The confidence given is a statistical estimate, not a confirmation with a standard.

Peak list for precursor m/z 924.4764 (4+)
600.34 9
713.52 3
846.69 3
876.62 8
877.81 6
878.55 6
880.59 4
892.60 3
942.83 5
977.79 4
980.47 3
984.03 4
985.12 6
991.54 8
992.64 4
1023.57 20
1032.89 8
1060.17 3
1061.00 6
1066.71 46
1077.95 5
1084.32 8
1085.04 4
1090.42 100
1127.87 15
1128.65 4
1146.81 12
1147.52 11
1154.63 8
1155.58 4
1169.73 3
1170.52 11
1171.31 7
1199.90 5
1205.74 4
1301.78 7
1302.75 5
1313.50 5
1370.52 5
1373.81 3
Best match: VSAGLAENQSLSEAWAKIPEKLAFYDYIGNNPAK
Match confidence: 90%
Modified residues: none; Intensity explained: 30%; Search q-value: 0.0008; From protein: Photosystem II CP47 reaction center protein (psbB, P56777); Protein positions: 288-321; Protein's organism: Arabidopsis thaliana; Precursor neutral mass: 3693.876 Da
Fragment annotation: 600.34 (y6), 713.52 (y7), 876.62 (y8), 991.54 (y9), 992.64 (y9 13C), 1023.57 (y27^3), 1127.87 (y30^3 or b31^3), 1146.81 (y31^3), 1154.63 (y10), 1155.58 (y10 13C), 1169.73 (y20^2), 1170.52 (y32^3), 1301.78 (y11), 1302.75 (y11 13C)

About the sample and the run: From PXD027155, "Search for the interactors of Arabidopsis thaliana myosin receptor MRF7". Organism: Arabidopsis thaliana. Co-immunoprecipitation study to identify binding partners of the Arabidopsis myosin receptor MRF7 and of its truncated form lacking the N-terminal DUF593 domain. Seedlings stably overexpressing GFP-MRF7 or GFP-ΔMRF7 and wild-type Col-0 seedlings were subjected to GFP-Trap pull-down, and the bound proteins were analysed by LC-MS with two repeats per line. Experimental condition: strain: Col-0; material: whole seedlings; genotype: wild type; treatment: GFP-Trap pull-down; time: 2 weeks; medium: half-strength MS agar; extract: GFP-Trap co-immunoprecipitate, in-gel trypsin digest. The digest was prepared with trypsin. Instrument: LTQ Orbitrap Velos; fragmentation: CID. Expect fragment mass errors of up to 0.5 m/z.